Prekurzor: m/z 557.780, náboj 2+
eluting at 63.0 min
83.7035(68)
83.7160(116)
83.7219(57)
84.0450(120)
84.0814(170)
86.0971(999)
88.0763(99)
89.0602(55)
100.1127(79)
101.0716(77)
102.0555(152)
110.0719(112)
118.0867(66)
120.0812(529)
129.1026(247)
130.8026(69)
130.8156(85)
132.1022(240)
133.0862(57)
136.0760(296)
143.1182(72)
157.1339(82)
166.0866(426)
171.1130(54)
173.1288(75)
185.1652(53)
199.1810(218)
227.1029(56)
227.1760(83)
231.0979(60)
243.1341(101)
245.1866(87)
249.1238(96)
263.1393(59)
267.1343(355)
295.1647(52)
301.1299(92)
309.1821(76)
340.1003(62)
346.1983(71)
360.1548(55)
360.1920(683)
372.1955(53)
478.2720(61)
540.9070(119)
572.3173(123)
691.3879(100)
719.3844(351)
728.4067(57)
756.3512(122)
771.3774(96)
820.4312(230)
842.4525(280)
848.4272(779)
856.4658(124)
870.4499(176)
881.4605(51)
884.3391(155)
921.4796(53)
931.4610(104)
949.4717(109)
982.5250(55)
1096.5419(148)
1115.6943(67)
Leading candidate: QRISSFETF (98%)
Molecular formula: C50H75N13O16 | Theoretical neutral mass: 1113.5455 Da | Cleavages seen: 4 of 8 | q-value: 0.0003 | Source protein: Pro-interleukin-16 (IL16, Q14005) | Species: Homo sapiens
Assigned peaks:
83.7035(68) <n/a>
83.7160(116) <n/a>
83.7219(57) <n/a>
84.0450(120) <immonium E-H2O>
84.0814(170) <n/a>
86.0971(999) <immonium L/I>
88.0763(99) <n/a>
89.0602(55) <n/a>
100.1127(79) <n/a>
101.0716(77) <a1>
102.0555(152) <immonium E>
110.0719(112) <n/a>
118.0867(66) <n/a>
120.0812(529) <immonium F>
129.1026(247) <n/a>
130.8026(69) <n/a>
130.8156(85) <n/a>
132.1022(240) <n/a>
133.0862(57) <n/a>
136.0760(296) <n/a>
143.1182(72) <n/a>
157.1339(82) <n/a>
166.0866(426) <y1>
171.1130(54) <n/a>
173.1288(75) <n/a>
185.1652(53) <n/a>
199.1810(218) <n/a>
227.1029(56) <n/a>
227.1760(83) <n/a>
231.0979(60) <int(ET)>
243.1341(101) <n/a>
245.1866(87) <n/a>
249.1238(96) <y2-H2O>
263.1393(59) <n/a>
267.1343(355) <y2>
295.1647(52) <n/a>
301.1299(92) <n/a>
309.1821(76) <n/a>
340.1003(62) <n/a>
346.1983(71) <n/a>
360.1548(55) <n/a>
360.1920(683) <b6++>
372.1955(53) <n/a>
478.2720(61) <n/a>
540.9070(119) <n/a>
572.3173(123) <b5>
691.3879(100) <a6>
719.3844(351) <b6>
728.4067(57) <n/a>
756.3512(122) <n/a>
771.3774(96) <n/a>
820.4312(230) <a7>
842.4525(280) <n/a>
848.4272(779) <b7>
856.4658(124) <n/a>
870.4499(176) <n/a>
881.4605(51) <n/a>
884.3391(155) <n/a>
921.4796(53) <a8>
931.4610(104) <b8-H2O>
949.4717(109) <b8>
982.5250(55) <n/a>
1096.5419(148) <n/a>
1115.6943(67) <n/a>

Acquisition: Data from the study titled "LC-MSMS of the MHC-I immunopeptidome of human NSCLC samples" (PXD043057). Organism of origin: Homo sapiens. Recorded for this sample: material: lung tumor tissue; clinical group: non-small cell lung carcinoma; extract: MHC class I immunoprecipitation (W6/32), eluted peptides. Measurement was carried out with no protease digestion. Mass spectrometer used: orbitrap.